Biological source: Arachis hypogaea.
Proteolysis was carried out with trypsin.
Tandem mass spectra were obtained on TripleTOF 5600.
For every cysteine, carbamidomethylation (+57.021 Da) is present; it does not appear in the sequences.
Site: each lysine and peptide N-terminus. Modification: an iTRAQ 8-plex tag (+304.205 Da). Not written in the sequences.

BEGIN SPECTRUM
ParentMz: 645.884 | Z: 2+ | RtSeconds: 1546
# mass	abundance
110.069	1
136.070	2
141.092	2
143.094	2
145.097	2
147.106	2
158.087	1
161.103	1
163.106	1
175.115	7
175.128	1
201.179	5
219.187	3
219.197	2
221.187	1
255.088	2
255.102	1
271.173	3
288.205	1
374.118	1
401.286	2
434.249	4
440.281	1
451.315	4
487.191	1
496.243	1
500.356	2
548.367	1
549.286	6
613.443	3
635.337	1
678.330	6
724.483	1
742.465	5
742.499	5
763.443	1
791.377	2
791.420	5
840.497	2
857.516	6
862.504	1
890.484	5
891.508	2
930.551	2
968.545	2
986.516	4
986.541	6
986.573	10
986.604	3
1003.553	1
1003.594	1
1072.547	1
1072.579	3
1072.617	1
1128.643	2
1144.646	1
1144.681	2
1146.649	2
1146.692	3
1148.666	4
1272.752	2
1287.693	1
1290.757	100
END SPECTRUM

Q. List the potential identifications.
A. {"EDELVILR": 0.99}

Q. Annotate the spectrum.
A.
1290.76,p
549.29,b2
678.33,b3
857.52,y7
890.48,b5
791.42,b4
742.50,y6
613.44,y5
271.17,y2-NH3
500.36,y4
401.29,y3
840.50,y7-NH3
288.21,y2
724.48,y6-H2O
1003.55,b6

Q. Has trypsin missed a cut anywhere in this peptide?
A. There are none.

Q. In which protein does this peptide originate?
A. Lipoxygenase (Ahy_B09g095845, A0A444XH89), residues 191 to 198 (other genes whose proteins hold it: 1).